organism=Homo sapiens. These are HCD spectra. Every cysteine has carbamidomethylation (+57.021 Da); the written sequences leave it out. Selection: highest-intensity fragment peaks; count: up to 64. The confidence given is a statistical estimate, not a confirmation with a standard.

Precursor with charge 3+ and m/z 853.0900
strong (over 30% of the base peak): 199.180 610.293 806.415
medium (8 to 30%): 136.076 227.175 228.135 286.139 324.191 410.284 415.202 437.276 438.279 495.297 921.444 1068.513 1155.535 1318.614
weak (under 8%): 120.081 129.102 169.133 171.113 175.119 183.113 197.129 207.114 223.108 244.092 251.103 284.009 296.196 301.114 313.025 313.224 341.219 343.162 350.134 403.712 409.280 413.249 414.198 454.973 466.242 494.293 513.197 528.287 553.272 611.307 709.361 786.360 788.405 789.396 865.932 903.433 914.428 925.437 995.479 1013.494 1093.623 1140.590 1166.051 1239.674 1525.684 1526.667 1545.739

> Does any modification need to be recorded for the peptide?
No, there is none to report.

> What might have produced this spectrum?
IIGGLDEEGKGAVYSFDPVGSYQR - 0.99

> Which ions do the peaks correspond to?
175.119 (y1), 466.242 (y3), 553.272 (y4), 610.293 (y5), 709.361 (y6), 806.415 (y7), 403.712 (y7^2+), 921.444 (y8), 1068.513 (y9), 1155.535 (y10), 1318.614 (y11), 1545.739 (y14), 865.932 (y16^2+), 1166.051 (y22^2+), 227.175 (b2), 341.219 (b4), 1140.590 (b12), 1239.674 (b13), 788.405 (y7-18), 789.396 (y7-17), 903.433 (y8-18), 199.180 (a2), 313.224 (a4), 169.133 (int(PV-28)), 171.113 (int(IG)), 197.129 (int(PV)), 223.108 (int(YS-28)), 228.135 (int(IGG)), 251.103 (int(YS)), 286.139 (int(GLD)), 343.162 (int(GGLD)), 350.134 (int(SFD)), 513.197 (int(YSFD)), 120.081 (imm. F), 136.076 (imm. Y)

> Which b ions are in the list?
b2, b4, b12 and b13.

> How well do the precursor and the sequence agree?
The mass error is -0.6 ppm, as the calculated m/z is 853.0905.

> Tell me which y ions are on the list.
y1, y3, y4, y5, y6, y7, y8, y9, y10, y11, y14, y16 and y22.

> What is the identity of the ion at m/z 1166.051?
Ion: y22^2+. m/z: 1166.051. Corresponds to the last 22 residues (GGLDEEGKGAVYSFDPVGSYQR), charge 2+.